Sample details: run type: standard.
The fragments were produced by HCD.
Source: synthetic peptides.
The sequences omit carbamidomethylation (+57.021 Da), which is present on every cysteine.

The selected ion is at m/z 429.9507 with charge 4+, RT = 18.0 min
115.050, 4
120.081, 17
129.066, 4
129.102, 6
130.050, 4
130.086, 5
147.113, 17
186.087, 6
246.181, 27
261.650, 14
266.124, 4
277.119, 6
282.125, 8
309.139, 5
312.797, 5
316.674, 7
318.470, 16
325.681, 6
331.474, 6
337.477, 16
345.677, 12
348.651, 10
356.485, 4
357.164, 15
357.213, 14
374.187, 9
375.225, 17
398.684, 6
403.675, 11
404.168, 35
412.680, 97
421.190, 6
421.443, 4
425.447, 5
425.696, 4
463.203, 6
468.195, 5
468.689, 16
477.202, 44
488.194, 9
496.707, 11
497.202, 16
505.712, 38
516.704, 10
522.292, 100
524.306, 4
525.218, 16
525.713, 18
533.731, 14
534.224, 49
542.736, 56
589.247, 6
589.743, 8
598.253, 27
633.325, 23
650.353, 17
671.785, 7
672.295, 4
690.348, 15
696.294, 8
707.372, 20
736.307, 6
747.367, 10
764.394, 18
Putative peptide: KEHADDQEGGQFEVK - 99%
PTMs: none | Chemical formula: C72H109N21O28 | Mass error: -0.8 ppm | Backbone bonds with an ion: 9 of 14 | Precursor neutral mass: 1715.774 Da
Peak annotations:
  522.292 y4
  412.680 b7²⁺
  534.224 b10²⁺
  477.202 b8²⁺
  505.712 b9²⁺
  404.168 b7-NH3²⁺
  598.253 b11²⁺
  246.181 y2
  633.325 y5-NH3
  707.372 y6
  764.394 y7
  525.713 b10-NH3²⁺
  375.225 y3
  147.113 y1
  120.081 immonium F
  650.353 y5
  337.477 b9³⁺
  525.218 b10-H2O²⁺
  468.689 b8-NH3²⁺
  497.202 b9-NH3²⁺
  318.470 b8³⁺
  690.348 y6-NH3
  357.213 y3-H2O
  261.650 y4²⁺
  345.677 y6-NH3²⁺
  496.707 b9-H2O²⁺
  403.675 b7-H2O²⁺
  348.651 b6²⁺
  747.367 y7-NH3
  374.187 y7-NH3²⁺
  696.294 b6
  589.743 b11-NH3²⁺
  316.674 y5-H2O²⁺
  671.785 b12²⁺
  277.119 internal FE
  589.247 b11-H2O²⁺
  325.681 y5²⁺
  736.307 b13²⁺
  186.087 internal GQ
  129.102 y1-H2O
  130.086 y1-NH3
  468.195 b8-H2O²⁺
  425.447 parent-H2O⁴⁺
  115.050 internal GG
  425.696 parent-NH3⁴⁺
  356.485 b10³⁺